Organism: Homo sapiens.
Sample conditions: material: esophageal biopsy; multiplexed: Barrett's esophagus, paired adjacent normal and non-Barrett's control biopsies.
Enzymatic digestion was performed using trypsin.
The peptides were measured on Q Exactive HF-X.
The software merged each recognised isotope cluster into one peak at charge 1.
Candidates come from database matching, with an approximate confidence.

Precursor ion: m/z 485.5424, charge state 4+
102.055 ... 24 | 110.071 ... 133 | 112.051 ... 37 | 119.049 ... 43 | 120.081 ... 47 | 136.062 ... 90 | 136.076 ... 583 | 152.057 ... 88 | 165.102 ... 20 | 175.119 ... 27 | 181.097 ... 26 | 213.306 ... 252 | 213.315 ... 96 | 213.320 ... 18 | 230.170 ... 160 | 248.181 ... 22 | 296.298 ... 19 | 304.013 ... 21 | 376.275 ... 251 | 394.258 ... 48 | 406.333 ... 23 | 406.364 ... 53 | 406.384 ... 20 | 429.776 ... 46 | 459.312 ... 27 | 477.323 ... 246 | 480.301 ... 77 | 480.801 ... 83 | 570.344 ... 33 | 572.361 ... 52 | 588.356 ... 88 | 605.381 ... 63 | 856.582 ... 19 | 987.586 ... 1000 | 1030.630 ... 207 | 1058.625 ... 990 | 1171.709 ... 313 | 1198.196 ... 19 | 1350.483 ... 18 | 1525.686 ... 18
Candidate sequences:
1) [TMT6plex]-K[TMT6plex]AEAEALYQTK[TMT6plex], firm, 99%
PTMs: a TMT 6/10/11-plex tag on the N-terminus, a TMT 6/10/11-plex tag on K1 and a TMT 6/10/11-plex tag on K11; Formula: C79[13C]12H150N17[15N]3O25; Monoisotopic mass: 1938.1395 Da; Intensity explained: 75%; Cleavages seen: 8 of 10; Cleavage: one end was not made by the enzyme
Fragment assignments: 987.586 = b5; 1058.625 = b6; 136.076 = imm Y; 1171.709 = b7; 376.275 = y1; 477.323 = y2; 1030.630 = a6; 230.170 = tag ion; 588.356 = y3-NH3; 605.381 = y3; 394.258 = b3++; 429.776 = b4++; 459.312 = y2-H2O; 102.055 = imm E